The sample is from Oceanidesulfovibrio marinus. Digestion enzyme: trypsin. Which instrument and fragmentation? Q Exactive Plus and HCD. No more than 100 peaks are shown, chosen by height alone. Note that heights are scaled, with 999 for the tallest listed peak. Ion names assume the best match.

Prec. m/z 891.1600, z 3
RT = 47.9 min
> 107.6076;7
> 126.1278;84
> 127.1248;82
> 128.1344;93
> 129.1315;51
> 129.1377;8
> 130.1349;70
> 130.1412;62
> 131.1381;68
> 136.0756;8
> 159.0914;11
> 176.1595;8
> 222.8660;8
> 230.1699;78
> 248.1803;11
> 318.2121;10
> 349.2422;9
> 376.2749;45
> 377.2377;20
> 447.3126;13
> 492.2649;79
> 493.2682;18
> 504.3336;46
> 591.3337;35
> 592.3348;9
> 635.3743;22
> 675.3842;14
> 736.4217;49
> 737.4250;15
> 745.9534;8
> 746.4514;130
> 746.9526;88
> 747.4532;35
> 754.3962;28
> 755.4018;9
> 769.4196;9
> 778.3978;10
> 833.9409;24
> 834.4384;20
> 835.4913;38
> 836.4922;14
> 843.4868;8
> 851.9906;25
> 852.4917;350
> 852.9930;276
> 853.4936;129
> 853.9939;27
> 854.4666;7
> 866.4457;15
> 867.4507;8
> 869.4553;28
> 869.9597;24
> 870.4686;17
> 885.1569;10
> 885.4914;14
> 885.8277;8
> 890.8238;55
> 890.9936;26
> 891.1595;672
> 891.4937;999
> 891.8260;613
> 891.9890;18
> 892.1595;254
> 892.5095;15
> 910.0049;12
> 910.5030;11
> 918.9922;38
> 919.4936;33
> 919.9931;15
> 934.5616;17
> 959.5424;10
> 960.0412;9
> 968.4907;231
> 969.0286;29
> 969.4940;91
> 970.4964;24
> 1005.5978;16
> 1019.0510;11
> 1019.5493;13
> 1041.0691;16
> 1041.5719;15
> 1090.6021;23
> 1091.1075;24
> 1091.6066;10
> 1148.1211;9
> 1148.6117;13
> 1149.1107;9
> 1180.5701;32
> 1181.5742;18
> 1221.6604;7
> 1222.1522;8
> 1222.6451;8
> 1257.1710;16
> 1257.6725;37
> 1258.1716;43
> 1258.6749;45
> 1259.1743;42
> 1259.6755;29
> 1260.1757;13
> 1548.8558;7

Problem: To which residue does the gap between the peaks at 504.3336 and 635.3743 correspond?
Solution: The observed gap, 131.0407, agrees with the residue mass of methionine (M), 131.0405.

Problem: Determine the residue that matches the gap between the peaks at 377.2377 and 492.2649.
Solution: Gap of 115.0272 observed, consistent with residue mass 115.0269 for aspartate (D).

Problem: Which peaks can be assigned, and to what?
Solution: 376.27 [y(1) +K[+229.1629]], 447.31 [y(2) +A], 504.33 [y(3) +G], 635.37 [y(4) +M], 736.42 [y(5) +T], 835.49 [y(6) +V], 934.56 [y(7) +V], 1005.60 [y(8) +A], 746.45 [y(10)^2+ +K[+229.1629]E], 852.49 [y(12)^2+ +PD], 910.00 [y(13)^2+ +D], 959.54 [y(14)^2+ +V], 1041.07 [y(15)^2+ +Y], 1090.60 [y(16)^2+ +V], 1148.12 [y(17)^2+ +D], 377.24 [b(1) +[+229.1629]-F], 492.26 [b(2) +D], 591.33 [b(3) +V], 754.40 [b(4) +Y], 968.49 [b(6) +VD], 1180.57 [b(8) +PD], 769.42 [b(9)^2+ +K[+229.1629]], 833.94 [b(10)^2+ +E], 869.46 [b(11)^2+ +A], 918.99 [b(12)^2+ +V], 1019.05 [b(14)^2+ +VT], 843.49 [y(12)-H2O^2+], 349.24 [a(1)], 885.16 [p-H2O^3+], 891.16 [p^3+], 136.08 [Imm-Y], 230.17 [intact tag], 126.13 [reporter], 127.12 [reporter], 128.13 [reporter], 129.13 [reporter], 129.14 [reporter], 130.13 [reporter], 130.14 [reporter], 131.14 [reporter], 493.27 [b(2) 13C], 592.33 [b(3) 13C], 737.43 [y(5) 13C], 746.95 [y(10)^2+ 13C], 747.45 [y(10)^2+ 13C2], 755.40 [b(4) 13C], 834.44 [b(10)^2+ 13C], 836.49 [y(6) 13C], 852.99 [y(12)^2+ 13C], 853.49 [y(12)^2+ 13C2], 853.99 [y(12)^2+ 13C3], 869.96 [b(11)^2+ 13C], 870.47 [b(11)^2+ 13C2], 885.49 [p-H2O^3+ 13C], 885.83 [p-H2O^3+ 13C2], 891.49 [p^3+ 13C], 891.83 [p^3+ 13C2], 892.16 [p^3+ 13C3], 910.50 [y(13)^2+ 13C], 919.49 [b(12)^2+ 13C], 919.99 [b(12)^2+ 13C2], 960.04 [y(14)^2+ 13C], 969.49 [b(6) 13C], 970.50 [b(6) 13C2], 1019.55 [b(14)^2+ 13C], 1041.57 [y(15)^2+ 13C], 1091.11 [y(16)^2+ 13C], 1091.61 [y(16)^2+ 13C2], 1181.57 [b(8) 13C]

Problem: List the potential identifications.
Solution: [+229.1629]-FDVYVDPDK[+229.1629]EAVVTMGAK[+229.1629]
Match confidence: firm
Close rivals: none